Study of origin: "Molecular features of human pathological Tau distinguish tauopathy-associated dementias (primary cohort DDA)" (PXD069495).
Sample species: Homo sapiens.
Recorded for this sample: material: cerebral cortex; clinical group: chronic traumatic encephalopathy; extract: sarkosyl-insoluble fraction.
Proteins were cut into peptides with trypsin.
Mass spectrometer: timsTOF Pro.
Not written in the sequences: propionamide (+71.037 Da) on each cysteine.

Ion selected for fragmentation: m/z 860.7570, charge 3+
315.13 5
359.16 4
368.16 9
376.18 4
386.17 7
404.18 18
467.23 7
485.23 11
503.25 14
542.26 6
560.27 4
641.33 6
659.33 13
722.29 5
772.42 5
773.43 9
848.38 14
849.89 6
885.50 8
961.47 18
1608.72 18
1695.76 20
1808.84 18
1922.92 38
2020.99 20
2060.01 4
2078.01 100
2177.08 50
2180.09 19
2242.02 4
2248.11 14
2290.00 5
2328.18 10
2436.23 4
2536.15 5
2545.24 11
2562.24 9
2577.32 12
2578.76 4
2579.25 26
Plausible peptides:
* SGSTAVGVLISPQHTYFINCGDSR (90%)
PTMs: only the fixed ones | Calculated monoisotopic mass: 2579.2438 Da | Matched intensity: 69% | Bond coverage: 10 of 23 | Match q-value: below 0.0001 | Residues the ladder does not order: S1-G2, S3-T4, P12-I18, N19-R24
Fragment ions:
ion	m/z
b4-H2O	315.13
a5	376.18
b5-H2O	386.17
b5	404.18
b6-H2O	485.23
b6	503.25
b7-H2O	542.26
b7	560.27
b8-H2O	641.33
b8	659.33
y6	722.29
b9	772.42
y14++	848.38
b10	885.50
y16++	961.47
y13	1608.72
y14	1695.76
y15	1808.84
y17	2020.99
y18-H2O	2060.01
y18	2078.01
y19	2177.08
y20	2248.11
y22	2436.23